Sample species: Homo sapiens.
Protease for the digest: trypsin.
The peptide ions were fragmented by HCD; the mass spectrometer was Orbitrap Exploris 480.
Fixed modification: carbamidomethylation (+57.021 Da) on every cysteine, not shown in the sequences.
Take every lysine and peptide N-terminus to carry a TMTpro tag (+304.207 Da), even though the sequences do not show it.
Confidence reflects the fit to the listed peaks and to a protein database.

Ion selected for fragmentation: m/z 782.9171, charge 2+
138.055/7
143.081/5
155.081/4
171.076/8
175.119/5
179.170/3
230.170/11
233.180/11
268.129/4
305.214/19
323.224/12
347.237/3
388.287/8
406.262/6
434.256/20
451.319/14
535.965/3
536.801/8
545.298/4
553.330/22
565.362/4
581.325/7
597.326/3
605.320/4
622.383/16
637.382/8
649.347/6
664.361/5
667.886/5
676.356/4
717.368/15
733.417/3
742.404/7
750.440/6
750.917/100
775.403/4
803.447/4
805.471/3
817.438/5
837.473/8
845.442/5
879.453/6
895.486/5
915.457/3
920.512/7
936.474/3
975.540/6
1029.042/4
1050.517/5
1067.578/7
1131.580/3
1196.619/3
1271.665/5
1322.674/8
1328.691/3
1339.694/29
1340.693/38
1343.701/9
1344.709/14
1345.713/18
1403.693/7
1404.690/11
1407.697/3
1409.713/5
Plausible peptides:
* EFM[Oxidation]SQGNK [0.99]
Mods: oxidation on M3 | Elemental formula: C55[13C]14H111N13[15N]4O21S | Bond coverage: 7 of 7 | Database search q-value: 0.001 | Protein's organism: Homo sapiens | Neutral mass: 1563.820 Da | Residues whose order the peaks leave open: none
Peaks accounted for:
138.055/7 "?"
143.081/5 "?"
155.081/4 "?"
171.076/8 "?"
175.119/5 "?"
179.170/3 "?"
230.170/11 "?"
233.180/11 "?"
268.129/4 "?"
305.214/19 "intact tag"
323.224/12 "?"
347.237/3 "?"
388.287/8 "?"
406.262/6 "a1"
434.256/20 "b1"
451.319/14 "y1"
535.965/3 "?"
536.801/8 "?"
545.298/4 "?"
553.330/22 "a2"
565.362/4 "y2"
581.325/7 "b2"
597.326/3 "?"
605.320/4 "?"
622.383/16 "y3"
637.382/8 "?"
649.347/6 "?"
664.361/5 "b3-CH4SO"
667.886/5 "?"
676.356/4 "?"
717.368/15 "?"
733.417/3 "y4-NH3"
742.404/7 "?"
750.440/6 "y4"
750.917/100 "precursor-CH4SO^2"
775.403/4 "?"
803.447/4 "?"
805.471/3 "?"
817.438/5 "?"
837.473/8 "y5"
845.442/5 "?"
879.453/6 "b5-CH4SO"
895.486/5 "?"
915.457/3 "?"
920.512/7 "y6-CH4SO"
936.474/3 "b6-CH4SO"
975.540/6 "?"
1029.042/4 "?"
1050.517/5 "b7-CH4SO"
1067.578/7 "y7-CH4SO"
1131.580/3 "y7"
1196.619/3 "?"
1271.665/5 "?"
1322.674/8 "?"
1328.691/3 "?"
1339.694/29 "?"
1340.693/38 "?"
1343.701/9 "?"
1344.709/14 "?"
1345.713/18 "?"
1403.693/7 "?"
1404.690/11 "?"
1407.697/3 "?"
1409.713/5 "?"